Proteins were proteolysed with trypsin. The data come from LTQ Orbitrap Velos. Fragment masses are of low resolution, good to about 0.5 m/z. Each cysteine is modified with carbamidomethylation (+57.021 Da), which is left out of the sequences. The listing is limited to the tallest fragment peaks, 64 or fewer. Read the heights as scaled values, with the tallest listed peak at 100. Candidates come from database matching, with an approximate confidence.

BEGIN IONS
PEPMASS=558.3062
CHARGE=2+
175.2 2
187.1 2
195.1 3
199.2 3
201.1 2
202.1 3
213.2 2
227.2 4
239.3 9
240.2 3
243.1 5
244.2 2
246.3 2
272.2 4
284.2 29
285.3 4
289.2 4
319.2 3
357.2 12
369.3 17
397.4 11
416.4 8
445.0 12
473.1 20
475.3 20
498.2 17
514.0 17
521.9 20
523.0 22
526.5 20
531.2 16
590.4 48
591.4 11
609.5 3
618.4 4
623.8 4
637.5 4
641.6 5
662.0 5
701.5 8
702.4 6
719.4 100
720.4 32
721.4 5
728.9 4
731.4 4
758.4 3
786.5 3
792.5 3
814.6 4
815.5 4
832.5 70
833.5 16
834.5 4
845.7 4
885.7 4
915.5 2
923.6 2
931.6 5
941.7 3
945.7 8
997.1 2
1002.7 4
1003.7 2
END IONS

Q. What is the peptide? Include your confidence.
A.
* LGIIEDSVNR, confident

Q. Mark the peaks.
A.
175.2	y1
272.2	y2-NH3
284.2	b3
289.2	y2
369.3	a4
397.4	b4
475.3	y4
526.5	b5
590.4	y5
591.4	y5 iso1
701.5	y6-H2O
719.4	y6
720.4	y6 iso1
832.5	y7
833.5	y7 iso1
923.6	b9-H2O
941.7	b9
945.7	y8
1002.7	y9
1003.7	y9 iso1

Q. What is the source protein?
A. Endoplasmin homolog (POPTR_005G241100, B9H4Z6, Populus trichocarpa), residues 527 to 536 (shared; other genes: 2).

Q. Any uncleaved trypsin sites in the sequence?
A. Missed sites: 0.

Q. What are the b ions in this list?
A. b3, b4, b5 and b9.